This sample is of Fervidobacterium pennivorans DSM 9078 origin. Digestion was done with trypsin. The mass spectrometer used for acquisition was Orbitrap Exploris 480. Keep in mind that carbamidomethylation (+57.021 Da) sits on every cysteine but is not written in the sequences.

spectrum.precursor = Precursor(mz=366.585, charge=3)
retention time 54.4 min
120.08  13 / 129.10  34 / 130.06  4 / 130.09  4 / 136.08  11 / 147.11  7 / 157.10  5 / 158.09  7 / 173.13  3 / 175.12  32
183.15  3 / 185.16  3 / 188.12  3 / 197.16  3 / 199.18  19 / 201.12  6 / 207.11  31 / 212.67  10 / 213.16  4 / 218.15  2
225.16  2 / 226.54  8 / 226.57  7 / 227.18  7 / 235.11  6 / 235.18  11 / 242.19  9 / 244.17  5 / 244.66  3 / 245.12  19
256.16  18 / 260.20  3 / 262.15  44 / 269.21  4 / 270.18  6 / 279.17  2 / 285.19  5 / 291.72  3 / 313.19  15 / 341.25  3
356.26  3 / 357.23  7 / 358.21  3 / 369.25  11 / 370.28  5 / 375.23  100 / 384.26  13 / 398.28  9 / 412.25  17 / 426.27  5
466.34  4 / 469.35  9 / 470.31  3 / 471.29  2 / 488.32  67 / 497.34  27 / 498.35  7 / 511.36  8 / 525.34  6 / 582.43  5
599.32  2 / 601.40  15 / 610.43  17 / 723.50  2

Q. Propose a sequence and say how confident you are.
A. {"IKGVVLLISR": "98%"}

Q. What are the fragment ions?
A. 375.23 y3, 488.32 y4, 262.15 y2, 129.10 int. GV-CO, 175.12 y1, 497.34 b5, 199.18 int. LL-CO, 245.12 y2-NH3, 256.16 int. GVV, 610.43 b6, 601.40 y5, 384.26 int. KGVV, 369.25 int. GVVL, 398.28 b4, 469.35 a5, 242.19 b2, 357.23 y3-H2O, 227.18 int. LL, 158.09 y1-NH3, 201.12 int. IS, 582.43 a6, 285.19 int. KGV, 157.10 int. GV, 213.16 int. VL, 358.21 y3-NH3, 188.12 y3++, 470.31 y4-H2O, 185.16 int. VL-CO, 173.13 int. IS-CO, 244.66 y4++, 225.16 b2-NH3, 471.29 y4-NH3